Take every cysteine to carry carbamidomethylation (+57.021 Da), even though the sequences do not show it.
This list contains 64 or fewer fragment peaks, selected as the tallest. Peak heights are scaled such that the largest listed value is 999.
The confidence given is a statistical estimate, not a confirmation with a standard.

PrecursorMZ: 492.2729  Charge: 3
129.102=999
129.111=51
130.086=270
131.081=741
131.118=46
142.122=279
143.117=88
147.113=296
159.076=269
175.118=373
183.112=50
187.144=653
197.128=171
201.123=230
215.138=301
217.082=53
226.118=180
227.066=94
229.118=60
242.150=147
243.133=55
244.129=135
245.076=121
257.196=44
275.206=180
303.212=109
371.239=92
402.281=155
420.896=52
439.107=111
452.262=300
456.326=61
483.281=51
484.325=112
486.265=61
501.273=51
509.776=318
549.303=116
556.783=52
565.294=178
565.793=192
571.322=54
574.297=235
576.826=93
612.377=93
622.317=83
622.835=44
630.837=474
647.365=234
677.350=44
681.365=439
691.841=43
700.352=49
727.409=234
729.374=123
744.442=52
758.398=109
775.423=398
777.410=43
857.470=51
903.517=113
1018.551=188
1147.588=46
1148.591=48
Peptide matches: {"ITLQ(deam)DKQNMVKR": "99%"}
Formula: C62H111N19O20S; Calculated monoisotopic mass: 1473.7973 Da; Share of listed intensity explained: 49%; Cleavages seen: 10 of 11; Protein match: Sorting nexin-9 (SNX9, Q9Y5X1); Location: 529-540; Species: Homo sapiens
Interpreted peaks: 175.118 is y1, 303.212 is y2, 402.281 is y3, 647.365 is y5, 775.423 is y6, 903.517 is y7, 452.262 is y7^2, 1018.551 is y8, 509.776 is y8^2, 1147.588 is y9, 574.297 is y9^2, 630.837 is y10^2, 420.896 is y10^3, 681.365 is y11^2, 215.138 is b2, 758.398 is y6-NH3, 565.294 is y9-H2O^2, 197.128 is b2-H2O, 187.144 is a2, 486.265 is precursor-H2O^3, 217.082 is internal Q(deam)D-CO, 243.133 is internal LQ(deam), 244.129 is internal DK, 245.076 is internal Q(deam)D, 565.793 is y9-H2O^2 M+1, 1148.591 is y9 M+1

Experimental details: Source species: Homo sapiens. Digested with trypsin. Spectra were acquired by HCD fragmentation.